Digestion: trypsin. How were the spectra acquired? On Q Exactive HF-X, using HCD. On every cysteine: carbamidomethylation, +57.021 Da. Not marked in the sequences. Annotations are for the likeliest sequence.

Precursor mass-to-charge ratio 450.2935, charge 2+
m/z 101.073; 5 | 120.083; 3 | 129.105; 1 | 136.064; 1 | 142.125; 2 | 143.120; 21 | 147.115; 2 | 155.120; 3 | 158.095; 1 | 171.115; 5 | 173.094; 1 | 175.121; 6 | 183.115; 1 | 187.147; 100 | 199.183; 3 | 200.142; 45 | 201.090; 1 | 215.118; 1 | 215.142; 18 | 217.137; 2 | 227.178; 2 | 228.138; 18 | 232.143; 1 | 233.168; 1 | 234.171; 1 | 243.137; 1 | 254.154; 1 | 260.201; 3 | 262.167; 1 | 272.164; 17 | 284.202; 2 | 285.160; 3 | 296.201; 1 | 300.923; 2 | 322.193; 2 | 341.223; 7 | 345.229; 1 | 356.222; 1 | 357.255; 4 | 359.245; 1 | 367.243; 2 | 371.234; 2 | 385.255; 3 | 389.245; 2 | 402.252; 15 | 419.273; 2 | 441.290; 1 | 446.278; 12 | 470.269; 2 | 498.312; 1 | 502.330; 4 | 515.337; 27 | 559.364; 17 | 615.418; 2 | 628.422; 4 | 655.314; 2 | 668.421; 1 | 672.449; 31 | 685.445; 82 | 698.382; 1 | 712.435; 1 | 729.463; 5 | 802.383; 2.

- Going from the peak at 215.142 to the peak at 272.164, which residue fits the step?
  The spacing comes out at 57.022. That corresponds to glycine (G), residue mass 57.021.

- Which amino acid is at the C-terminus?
  R (arginine).

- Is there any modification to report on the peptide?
  No reportable modification.

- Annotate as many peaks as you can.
  y1+ +R = 175.12 | y2+ +G = 232.14 | y3+ +L = 345.23 | y4+ +G = 402.25 | y5+ +I = 515.34 | y6+ +I = 628.42 | y7+ +G = 685.45 | b2+ +TI = 215.14 | b3+ +G = 272.16 | y1-NH3+ = 158.10 | y2-NH3+ = 215.12 | y5-NH3+ = 498.31 | y7-NH3+ = 668.42 | b3-H2O+ = 254.15 | b4-H2O+ = 367.24 | a2+ = 187.15 | p-H2O++ = 441.29 | int IG-CO = 143.12 | int IG = 171.12 | int II-CO = 199.18 | int II = 227.18 | int GLG = 228.14 | int IGI = 284.20 | int GIIG = 341.22

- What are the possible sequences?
  TIGIIGLGR
Chance of being right: 99%

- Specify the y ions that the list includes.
  y1, y2, y3, y4, y5, y6 and y7.

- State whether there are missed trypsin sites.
  No site was missed.